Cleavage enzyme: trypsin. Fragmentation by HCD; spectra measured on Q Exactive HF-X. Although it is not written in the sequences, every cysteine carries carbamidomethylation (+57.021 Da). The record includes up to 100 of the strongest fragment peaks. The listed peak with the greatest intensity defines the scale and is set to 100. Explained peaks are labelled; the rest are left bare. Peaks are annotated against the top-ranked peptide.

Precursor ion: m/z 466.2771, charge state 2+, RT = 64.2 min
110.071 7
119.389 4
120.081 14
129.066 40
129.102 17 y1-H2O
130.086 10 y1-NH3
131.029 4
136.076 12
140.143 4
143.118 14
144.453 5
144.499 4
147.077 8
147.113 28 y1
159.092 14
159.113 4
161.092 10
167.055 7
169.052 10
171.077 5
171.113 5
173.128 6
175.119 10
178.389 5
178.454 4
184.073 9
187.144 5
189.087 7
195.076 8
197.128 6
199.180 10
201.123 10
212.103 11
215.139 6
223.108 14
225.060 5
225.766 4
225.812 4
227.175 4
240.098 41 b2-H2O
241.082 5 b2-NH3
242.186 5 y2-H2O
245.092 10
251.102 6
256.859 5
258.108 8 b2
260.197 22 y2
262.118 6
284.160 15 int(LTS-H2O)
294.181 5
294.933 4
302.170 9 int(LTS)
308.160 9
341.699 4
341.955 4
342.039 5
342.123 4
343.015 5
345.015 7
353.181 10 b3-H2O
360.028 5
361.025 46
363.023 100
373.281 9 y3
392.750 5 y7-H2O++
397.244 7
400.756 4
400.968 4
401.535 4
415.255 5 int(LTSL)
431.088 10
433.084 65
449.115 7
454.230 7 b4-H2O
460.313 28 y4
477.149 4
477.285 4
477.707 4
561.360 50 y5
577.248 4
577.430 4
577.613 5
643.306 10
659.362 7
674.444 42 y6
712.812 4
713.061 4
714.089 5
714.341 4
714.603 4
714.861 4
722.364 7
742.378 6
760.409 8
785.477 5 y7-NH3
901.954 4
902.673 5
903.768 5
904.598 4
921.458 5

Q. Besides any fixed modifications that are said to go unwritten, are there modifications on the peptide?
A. No, there is none to report.

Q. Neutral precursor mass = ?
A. The calculation (m/z − 1.00728) × 2 returns 930.540 Da.

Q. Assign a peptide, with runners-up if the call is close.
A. EQLTSLLK
How sure: 99%